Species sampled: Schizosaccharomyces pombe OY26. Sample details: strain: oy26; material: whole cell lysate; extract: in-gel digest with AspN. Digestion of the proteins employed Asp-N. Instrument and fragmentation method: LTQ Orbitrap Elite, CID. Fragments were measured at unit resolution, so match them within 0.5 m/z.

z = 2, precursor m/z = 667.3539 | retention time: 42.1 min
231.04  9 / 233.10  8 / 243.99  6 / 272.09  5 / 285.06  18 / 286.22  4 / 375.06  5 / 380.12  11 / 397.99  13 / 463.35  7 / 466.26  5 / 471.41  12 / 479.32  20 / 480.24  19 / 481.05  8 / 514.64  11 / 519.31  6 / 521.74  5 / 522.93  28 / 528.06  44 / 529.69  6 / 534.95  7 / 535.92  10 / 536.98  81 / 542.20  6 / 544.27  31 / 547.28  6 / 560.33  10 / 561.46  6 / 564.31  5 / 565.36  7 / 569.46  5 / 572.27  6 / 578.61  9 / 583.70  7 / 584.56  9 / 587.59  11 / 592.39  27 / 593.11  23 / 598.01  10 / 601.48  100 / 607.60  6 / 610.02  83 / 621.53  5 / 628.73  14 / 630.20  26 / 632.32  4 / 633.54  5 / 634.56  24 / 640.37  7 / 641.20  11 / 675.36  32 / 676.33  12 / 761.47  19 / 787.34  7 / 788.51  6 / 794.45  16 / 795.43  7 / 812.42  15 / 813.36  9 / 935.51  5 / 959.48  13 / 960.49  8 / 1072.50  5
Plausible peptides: {"DRKFKHFIEGG": "secure"}
Molecular formula: C61H92N18O16; Mass error: -0.5 ppm; Explained intensity: 46%; Cleavages seen: 8 of 10; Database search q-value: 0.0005; Precursor neutral mass: 1332.693 Da
Peak identities:
231.04  9 (?) / 233.10  8 (?) / 243.99  6 (?) / 272.09  5 (b2+) / 285.06  18 (?) / 286.22  4 (?) / 375.06  5 (y4+) / 380.12  11 (?) / 397.99  13 (?) / 463.35  7 (?) / 466.26  5 (?) / 471.41  12 (?) / 479.32  20 (?) / 480.24  19 (?) / 481.05  8 (?) / 514.64  11 (?) / 519.31  6 (a4+) / 521.74  5 (?) / 522.93  28 (y9-H2O++) / 528.06  44 (?) / 529.69  6 (?) / 534.95  7 (?) / 535.92  10 (?) / 536.98  81 (b8++) / 542.20  6 (?) / 544.27  31 (?) / 547.28  6 (b4+) / 560.33  10 (?) / 561.46  6 (?) / 564.31  5 (?) / 565.36  7 (?) / 569.46  5 (?) / 572.27  6 (?) / 578.61  9 (?) / 583.70  7 (?) / 584.56  9 (?) / 587.59  11 (?) / 592.39  27 (?) / 593.11  23 (?) / 598.01  10 (?) / 601.48  100 (b9++) / 607.60  6 (?) / 610.02  83 (y10++) / 621.53  5 (?) / 628.73  14 (?) / 630.20  26 (?) / 632.32  4 (?) / 633.54  5 (?) / 634.56  24 (?) / 640.37  7 (?) / 641.20  11 (y6-H2O+) / 675.36  32 (b5+) / 676.33  12 (b5+ 13C) / 761.47  19 (?) / 787.34  7 (y7+) / 788.51  6 (?) / 794.45  16 (b6-H2O+) / 795.43  7 (?) / 812.42  15 (b6+) / 813.36  9 (b6+ 13C) / 935.51  5 (?) / 959.48  13 (b7+) / 960.49  8 (b7+ 13C) / 1072.50  5 (b8+)